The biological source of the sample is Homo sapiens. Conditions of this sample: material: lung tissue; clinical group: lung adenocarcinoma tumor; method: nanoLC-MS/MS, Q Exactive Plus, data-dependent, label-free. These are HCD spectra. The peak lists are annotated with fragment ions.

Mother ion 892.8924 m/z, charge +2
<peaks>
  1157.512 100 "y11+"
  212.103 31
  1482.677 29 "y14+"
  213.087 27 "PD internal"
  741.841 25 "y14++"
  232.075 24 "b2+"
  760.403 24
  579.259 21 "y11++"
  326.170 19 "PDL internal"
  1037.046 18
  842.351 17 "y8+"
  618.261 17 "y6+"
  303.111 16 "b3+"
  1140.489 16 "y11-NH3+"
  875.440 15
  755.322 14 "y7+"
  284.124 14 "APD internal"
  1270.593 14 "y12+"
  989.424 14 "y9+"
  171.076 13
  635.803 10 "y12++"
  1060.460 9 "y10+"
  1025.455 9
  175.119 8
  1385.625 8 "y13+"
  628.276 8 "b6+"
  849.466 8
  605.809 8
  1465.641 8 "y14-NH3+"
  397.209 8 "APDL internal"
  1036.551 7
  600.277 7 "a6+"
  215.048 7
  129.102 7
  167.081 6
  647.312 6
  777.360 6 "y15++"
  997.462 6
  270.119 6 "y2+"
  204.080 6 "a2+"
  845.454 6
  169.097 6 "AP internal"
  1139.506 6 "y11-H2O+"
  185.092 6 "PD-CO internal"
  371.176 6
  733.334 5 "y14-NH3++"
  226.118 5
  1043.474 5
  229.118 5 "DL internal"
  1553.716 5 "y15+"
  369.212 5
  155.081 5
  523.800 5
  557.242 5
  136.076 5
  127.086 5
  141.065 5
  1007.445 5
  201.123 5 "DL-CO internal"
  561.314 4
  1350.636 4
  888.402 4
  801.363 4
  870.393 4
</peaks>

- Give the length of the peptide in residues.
  It has 17 residues.

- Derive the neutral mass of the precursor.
  It comes to 1783.770 Da, via (m/z − 1.00728) × 2.

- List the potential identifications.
  AC(cam)APDLPAFSHGGFSHN 99%